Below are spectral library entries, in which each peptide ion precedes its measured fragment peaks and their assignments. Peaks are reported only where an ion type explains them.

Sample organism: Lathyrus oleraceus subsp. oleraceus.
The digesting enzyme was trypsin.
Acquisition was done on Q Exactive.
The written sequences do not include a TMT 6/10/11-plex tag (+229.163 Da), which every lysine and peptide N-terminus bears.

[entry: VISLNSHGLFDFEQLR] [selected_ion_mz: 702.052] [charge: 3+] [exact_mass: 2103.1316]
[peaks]
(110.072 93%) immonium H
(120.081 100%) immonium F
(158.092 8%) y1-NH3
(175.119 25%) y1
(195.088 9%) int HG
(230.170 80%) tag ion
(263.102 9%) int FD
(301.244 28%) a1
(329.239 54%) b1
(416.262 11%) y3
(442.323 39%) b2
(511.344 12%) b3-H2O
(529.355 54%) b3
(614.443 8%) a4
(624.428 13%) b4-H2O
(642.439 31%) b4
(692.373 46%) y5
(756.482 47%) b5
(807.400 14%) y6
(815.519 11%) a6
(825.504 13%) b6-H2O
(843.514 36%) b6
(952.578 10%) a7
(954.470 23%) y7
(980.575 7%) b7
(1037.596 22%) b8
(1067.555 11%) y8
(1124.574 45%) y9
(1150.677 6%) b9
(1412.774 12%) b11
Est. probability: 99%

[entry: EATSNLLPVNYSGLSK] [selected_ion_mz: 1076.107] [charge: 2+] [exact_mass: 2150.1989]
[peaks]
(169.133 4%) int PV-CO
(197.128 3%) int PV
(230.170 75%) tag ion
(311.171 12%) int PVN
(331.218 10%) a1
(359.212 34%) b1
(376.275 19%) y1
(402.255 11%) a2
(430.250 29%) b2
(463.307 29%) y2
(503.303 7%) a3
(531.299 16%) b3
(618.331 25%) b4
(633.413 17%) y4
(704.374 16%) a5
(714.365 12%) b5-H2O
(720.447 17%) y5
(732.372 100%) b5
(817.463 32%) a6
(827.452 6%) b6-H2O
(845.454 55%) b6
(883.509 9%) y6
(930.552 6%) a7
(958.542 16%) b7
(1176.654 8%) y9-NH3
(1193.677 40%) y9
Est. probability: 99%